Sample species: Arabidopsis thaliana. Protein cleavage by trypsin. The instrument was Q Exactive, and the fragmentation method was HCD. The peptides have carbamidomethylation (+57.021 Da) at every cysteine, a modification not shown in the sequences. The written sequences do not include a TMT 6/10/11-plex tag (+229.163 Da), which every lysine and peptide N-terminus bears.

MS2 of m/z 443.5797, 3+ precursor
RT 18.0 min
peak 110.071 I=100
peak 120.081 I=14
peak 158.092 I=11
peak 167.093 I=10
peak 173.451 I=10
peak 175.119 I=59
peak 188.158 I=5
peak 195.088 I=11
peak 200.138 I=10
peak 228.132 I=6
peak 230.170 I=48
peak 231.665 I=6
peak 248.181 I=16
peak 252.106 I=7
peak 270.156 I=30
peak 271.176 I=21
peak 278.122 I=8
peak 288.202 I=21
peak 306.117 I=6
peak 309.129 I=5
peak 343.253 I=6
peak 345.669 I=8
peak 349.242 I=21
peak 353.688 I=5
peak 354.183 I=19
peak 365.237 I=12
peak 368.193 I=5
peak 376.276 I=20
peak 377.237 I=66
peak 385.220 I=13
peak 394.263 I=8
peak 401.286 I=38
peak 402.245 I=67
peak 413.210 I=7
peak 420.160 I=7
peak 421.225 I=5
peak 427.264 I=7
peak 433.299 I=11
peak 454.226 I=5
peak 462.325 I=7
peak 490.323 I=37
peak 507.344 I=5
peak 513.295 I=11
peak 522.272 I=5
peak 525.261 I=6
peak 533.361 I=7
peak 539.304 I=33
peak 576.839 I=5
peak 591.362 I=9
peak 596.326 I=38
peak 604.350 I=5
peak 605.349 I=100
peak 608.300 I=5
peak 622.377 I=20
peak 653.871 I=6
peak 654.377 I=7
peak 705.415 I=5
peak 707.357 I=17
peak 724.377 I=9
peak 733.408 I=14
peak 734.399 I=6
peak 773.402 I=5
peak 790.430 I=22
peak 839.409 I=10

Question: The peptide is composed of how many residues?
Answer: Residues: 9.

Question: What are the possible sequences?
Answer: FIDQGHNLR - 0.99

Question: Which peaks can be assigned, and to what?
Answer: 175.119 (y1); 288.202 (y2); 402.245 (y3); 539.304 (y4); 270.156 (y4++); 596.326 (y5); 724.377 (y6); 839.409 (y7); 377.237 (b1); 490.323 (b2); 605.349 (b3); 733.408 (b4); 790.430 (b5); 158.092 (y1-NH3); 271.176 (y2-NH3); 385.220 (y3-NH3); 522.272 (y4-NH3); 707.357 (y6-NH3); 354.183 (y6-NH3++); 773.402 (b5-NH3); 349.242 (a1); 462.325 (a2); 705.415 (a4); 167.093 (internal GH-CO); 195.088 (internal GH); 200.138 (internal NL-CO); 228.132 (internal NL); 309.129 (internal GHN); 110.071 (imm H); 120.081 (imm F); 230.170 (cleaved tag)

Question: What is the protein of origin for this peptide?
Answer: Signal peptidase complex subunit 3B (At5g27430, Q53YF3), residues 123 to 131; the same sequence is also encoded elsewhere (other genes: 1).